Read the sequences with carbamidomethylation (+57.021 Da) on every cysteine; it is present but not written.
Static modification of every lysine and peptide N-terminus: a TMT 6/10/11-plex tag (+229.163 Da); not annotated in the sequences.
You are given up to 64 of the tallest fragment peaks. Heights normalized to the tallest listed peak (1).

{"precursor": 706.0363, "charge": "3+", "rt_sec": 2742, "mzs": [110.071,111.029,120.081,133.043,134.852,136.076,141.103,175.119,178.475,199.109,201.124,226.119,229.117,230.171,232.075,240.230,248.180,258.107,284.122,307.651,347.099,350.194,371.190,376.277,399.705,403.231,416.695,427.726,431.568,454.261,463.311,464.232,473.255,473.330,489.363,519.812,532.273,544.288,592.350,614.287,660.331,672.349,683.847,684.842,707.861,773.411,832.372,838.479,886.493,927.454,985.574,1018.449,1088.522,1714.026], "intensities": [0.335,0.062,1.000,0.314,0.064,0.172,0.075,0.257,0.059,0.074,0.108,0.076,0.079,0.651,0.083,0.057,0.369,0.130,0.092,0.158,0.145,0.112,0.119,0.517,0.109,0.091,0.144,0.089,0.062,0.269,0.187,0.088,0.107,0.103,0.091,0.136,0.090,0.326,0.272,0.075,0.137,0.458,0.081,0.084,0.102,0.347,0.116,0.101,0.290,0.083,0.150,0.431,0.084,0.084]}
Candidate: ADGAQCADLVLLQELDR
Assignment confidence: 99%
Other candidates: none
Chemical formula: C86[13C]4H151N24[15N]O31S
Calculated monoisotopic mass: 2115.0833 Da
Precursor mass error: +1.8 ppm
Intensity explained: 41%
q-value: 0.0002
From protein: Protocadherin-8 (PCDH8, O95206)
Protein positions: 189-205
Species: Homo sapiens
Neutral mass: 2115.087 Da
Assigned peaks: 133.043 is C(cam) immonium, 175.119 is y1, 230.171 is tag ion, 347.099 is internal CAD, 371.190 is internal LQE, 403.231 is y3, 473.255 is b3, 532.273 is y4, 544.288 is b4, 660.331 is y5, 672.349 is b5, 773.411 is y6, 832.372 is b6, 886.493 is y7, 985.574 is y8, 1018.449 is b8

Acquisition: The material is from Homo sapiens. Recorded for this sample: material: vitreous humor. Proteins were proteolysed with trypsin. Tandem mass spectra were obtained on Orbitrap Exploris 480 by means of HCD fragmentation.